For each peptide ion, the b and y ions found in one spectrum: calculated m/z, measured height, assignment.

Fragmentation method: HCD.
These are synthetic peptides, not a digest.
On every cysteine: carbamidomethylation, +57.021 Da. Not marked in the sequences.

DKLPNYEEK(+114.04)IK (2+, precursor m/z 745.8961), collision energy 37
```
mz: 147.113; intensity: 17; label: y1
mz: 244.129; intensity: 77; label: b2
mz: 260.197; intensity: 14; label: y2
mz: 357.213; intensity: 66; label: b3
mz: 502.335; intensity: 36; label: y3
mz: 567.793; intensity: 13; label: y8++
mz: 631.377; intensity: 27; label: y4
mz: 760.420; intensity: 14; label: y5
mz: 923.483; intensity: 30; label: y6
mz: 989.457; intensity: 14; label: b8
mz: 1037.526; intensity: 26; label: y7
mz: 1134.579; intensity: 100; label: y8
mz: 1247.663; intensity: 6; label: y9
```

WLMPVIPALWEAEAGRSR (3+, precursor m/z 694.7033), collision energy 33
```
mz: 175.119; intensity: 2; label: y1
mz: 300.171; intensity: 36; label: b2
mz: 431.211; intensity: 3; label: b3
mz: 546.311; intensity: 3; label: y5
mz: 671.847; intensity: 44; label: y12++
mz: 728.389; intensity: 15; label: y13++
mz: 746.390; intensity: 3; label: y7
mz: 777.923; intensity: 9; label: y14++
mz: 826.449; intensity: 100; label: y15++
mz: 875.433; intensity: 1; label: y8
mz: 891.970; intensity: 41; label: y16++
mz: 948.512; intensity: 5; label: y17++
mz: 1061.512; intensity: 1; label: y9
mz: 1342.686; intensity: 7; label: y12
```

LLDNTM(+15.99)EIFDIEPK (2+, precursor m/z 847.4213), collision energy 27
```
mz: 147.113; intensity: 4; label: y1
mz: 227.175; intensity: 34; label: b2
mz: 244.166; intensity: 100; label: y2
mz: 342.202; intensity: 19; label: b3
mz: 373.208; intensity: 32; label: y3
mz: 456.245; intensity: 8; label: b4
mz: 486.292; intensity: 24; label: y4
mz: 557.293; intensity: 9; label: b5
mz: 569.278; intensity: 4; label: y9++
mz: 601.319; intensity: 27; label: y5
mz: 619.802; intensity: 8; label: y10++
mz: 676.824; intensity: 4; label: y11++
mz: 704.328; intensity: 3; label: b6
mz: 734.337; intensity: 7; label: y12++
mz: 748.388; intensity: 49; label: y6
mz: 790.879; intensity: 8; label: y13++
mz: 833.371; intensity: 9; label: b7
mz: 861.472; intensity: 24; label: y7
mz: 946.455; intensity: 7; label: b8
mz: 990.514; intensity: 27; label: y8
mz: 1093.523; intensity: 3; label: b9
mz: 1137.550; intensity: 28; label: y9
mz: 1208.550; intensity: 9; label: b10
mz: 1238.597; intensity: 17; label: y10
mz: 1321.634; intensity: 4; label: b11
mz: 1352.640; intensity: 12; label: y11
mz: 1450.677; intensity: 11; label: b12
mz: 1467.667; intensity: 31; label: y12
mz: 1580.751; intensity: 1; label: y13
```

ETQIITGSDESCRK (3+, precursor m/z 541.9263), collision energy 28
```
mz: 231.098; intensity: 2; label: b2
mz: 340.163; intensity: 2; label: y5++
mz: 359.156; intensity: 3; label: b3
mz: 397.677; intensity: 2; label: y6++
mz: 441.193; intensity: 4; label: y7++
mz: 469.703; intensity: 23; label: y8++
mz: 472.240; intensity: 2; label: b4
mz: 520.227; intensity: 86; label: y9++
mz: 550.277; intensity: 4; label: y4
mz: 576.769; intensity: 100; label: y10++
mz: 633.311; intensity: 46; label: y11++
mz: 679.319; intensity: 4; label: y5
mz: 697.341; intensity: 18; label: y12++
mz: 747.865; intensity: 2; label: y13++
mz: 794.346; intensity: 3; label: y6
mz: 881.378; intensity: 2; label: y7
mz: 938.400; intensity: 8; label: y8
mz: 1039.447; intensity: 10; label: y9
mz: 1152.531; intensity: 2; label: y10
```

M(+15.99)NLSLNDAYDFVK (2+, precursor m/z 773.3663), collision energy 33
```
mz: 147.113; intensity: 22; label: y1
mz: 246.181; intensity: 12; label: y2
mz: 262.086; intensity: 100; label: b2
mz: 375.170; intensity: 67; label: b3
mz: 393.250; intensity: 22; label: y3
mz: 462.202; intensity: 8; label: b4
mz: 508.277; intensity: 20; label: y4
mz: 671.340; intensity: 16; label: y5
mz: 689.329; intensity: 1; label: b6
mz: 742.377; intensity: 21; label: y6
mz: 857.404; intensity: 16; label: y7
mz: 971.447; intensity: 36; label: y8
mz: 1084.531; intensity: 26; label: y9
mz: 1171.563; intensity: 69; label: y10
mz: 1284.647; intensity: 19; label: y11
mz: 1398.690; intensity: 4; label: y12
```

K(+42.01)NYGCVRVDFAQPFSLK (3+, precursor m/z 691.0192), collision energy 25
```
mz: 147.113; intensity: 3; label: y1
mz: 285.156; intensity: 25; label: b2
mz: 448.219; intensity: 9; label: b3
mz: 460.724; intensity: 1; label: b7++
mz: 567.772; intensity: 6; label: b9++
mz: 591.350; intensity: 11; label: y5
mz: 641.306; intensity: 4; label: b10++
mz: 654.359; intensity: 7; label: y11++
mz: 676.824; intensity: 4; label: b11++
mz: 703.893; intensity: 7; label: y12++
mz: 719.409; intensity: 2; label: y6
mz: 740.854; intensity: 6; label: b12++
mz: 783.909; intensity: 7; label: y13++
mz: 790.446; intensity: 4; label: y7
mz: 812.419; intensity: 52; label: y14++
mz: 893.951; intensity: 100; label: y15++
mz: 937.514; intensity: 6; label: y8
mz: 950.972; intensity: 44; label: y16++
mz: 1052.541; intensity: 4; label: y9
mz: 1480.700; intensity: 1; label: b12
```

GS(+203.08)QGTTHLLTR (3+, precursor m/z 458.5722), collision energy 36
```
mz: 175.119; intensity: 53; label: y1
mz: 276.167; intensity: 26; label: y2
mz: 320.200; intensity: 27; label: y5++
mz: 370.724; intensity: 10; label: y6++
mz: 389.251; intensity: 49; label: y3
mz: 421.248; intensity: 7; label: y7++
mz: 449.759; intensity: 17; label: y8++
mz: 502.335; intensity: 64; label: y4
mz: 513.788; intensity: 3; label: y9++
mz: 639.394; intensity: 56; label: y5
mz: 740.441; intensity: 47; label: y6
mz: 841.489; intensity: 28; label: y7
mz: 898.510; intensity: 100; label: y8
mz: 1026.569; intensity: 14; label: y9
```

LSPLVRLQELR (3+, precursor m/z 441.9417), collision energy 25
```
mz: 201.123; intensity: 11; label: b2
mz: 288.203; intensity: 4; label: y2
mz: 457.283; intensity: 13; label: y7++
mz: 513.825; intensity: 15; label: y8++
mz: 562.351; intensity: 100; label: y9++
mz: 605.867; intensity: 18; label: y10++
```